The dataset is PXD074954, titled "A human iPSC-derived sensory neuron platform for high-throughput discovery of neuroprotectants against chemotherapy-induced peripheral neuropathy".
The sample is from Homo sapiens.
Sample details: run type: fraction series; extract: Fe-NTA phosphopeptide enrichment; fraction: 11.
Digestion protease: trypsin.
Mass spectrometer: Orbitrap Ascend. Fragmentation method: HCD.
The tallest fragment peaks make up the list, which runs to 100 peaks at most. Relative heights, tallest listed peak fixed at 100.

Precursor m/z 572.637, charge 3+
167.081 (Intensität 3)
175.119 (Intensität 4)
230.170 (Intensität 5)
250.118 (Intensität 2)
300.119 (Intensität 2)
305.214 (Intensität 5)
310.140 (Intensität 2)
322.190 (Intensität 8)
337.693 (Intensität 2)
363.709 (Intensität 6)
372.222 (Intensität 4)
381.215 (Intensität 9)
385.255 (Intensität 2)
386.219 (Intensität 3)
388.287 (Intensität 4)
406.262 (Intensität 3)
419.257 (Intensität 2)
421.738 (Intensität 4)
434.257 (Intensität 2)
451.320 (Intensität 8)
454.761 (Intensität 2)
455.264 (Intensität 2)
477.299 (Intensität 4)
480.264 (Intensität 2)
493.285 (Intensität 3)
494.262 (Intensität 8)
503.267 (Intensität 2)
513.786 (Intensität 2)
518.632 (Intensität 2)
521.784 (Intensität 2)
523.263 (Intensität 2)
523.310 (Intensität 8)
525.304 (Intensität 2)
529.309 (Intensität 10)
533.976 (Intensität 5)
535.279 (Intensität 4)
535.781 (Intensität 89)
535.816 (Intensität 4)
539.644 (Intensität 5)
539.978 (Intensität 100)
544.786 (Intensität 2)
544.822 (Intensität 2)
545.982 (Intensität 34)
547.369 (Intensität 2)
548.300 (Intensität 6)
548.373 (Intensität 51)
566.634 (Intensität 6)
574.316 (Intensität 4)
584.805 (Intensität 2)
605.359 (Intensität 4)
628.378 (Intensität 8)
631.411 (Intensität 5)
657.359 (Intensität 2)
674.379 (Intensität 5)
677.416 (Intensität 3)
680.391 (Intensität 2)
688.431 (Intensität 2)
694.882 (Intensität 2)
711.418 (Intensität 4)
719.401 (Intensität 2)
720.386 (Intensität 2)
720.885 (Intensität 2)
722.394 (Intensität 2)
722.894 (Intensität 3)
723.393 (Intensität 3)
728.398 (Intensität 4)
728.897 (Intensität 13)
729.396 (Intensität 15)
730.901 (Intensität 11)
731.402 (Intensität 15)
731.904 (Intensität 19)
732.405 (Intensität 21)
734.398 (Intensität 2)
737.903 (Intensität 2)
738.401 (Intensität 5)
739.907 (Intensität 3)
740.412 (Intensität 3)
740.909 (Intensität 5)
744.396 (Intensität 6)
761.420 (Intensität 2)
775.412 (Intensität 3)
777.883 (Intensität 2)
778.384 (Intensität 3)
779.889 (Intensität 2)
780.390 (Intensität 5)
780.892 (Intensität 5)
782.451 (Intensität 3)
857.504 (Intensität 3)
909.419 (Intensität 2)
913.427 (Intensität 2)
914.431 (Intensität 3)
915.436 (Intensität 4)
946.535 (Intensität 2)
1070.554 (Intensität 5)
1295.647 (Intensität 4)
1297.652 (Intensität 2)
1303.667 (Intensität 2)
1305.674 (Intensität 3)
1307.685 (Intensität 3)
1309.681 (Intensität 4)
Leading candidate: [TMTpro]-NEGRPET[Phospho]PK[TMTpro] 99%
Mods: a TMTpro tag on the N-terminus, phosphorylation on T7 and a TMTpro tag on K9
Monoisotopic mass: 1714.8900 Da
Matched intensity: 45%
Bonds covered: 6 of 8
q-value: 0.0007
Protein's organism: Homo sapiens
Precursor neutral mass: 1714.889 Da
Assignments: 305.214 is tag ion, 381.215 is b4(2+), 419.257 is b1, 451.320 is y1, 494.262 is b6(2+), 535.781 is b7-H3PO4(2+), 535.816 is y7-H3PO4(2+), 539.978 is parent-H3PO4(3+), 548.300 is b2, 548.373 is y2, 566.634 is parent-H2O(3+), 584.805 is y7(2+), 631.411 is y3-H3PO4, 744.396 is b4-NH3, 761.420 is b4, 857.504 is y5-H3PO4, 1070.554 is b7-H3PO4, 1297.652 is y8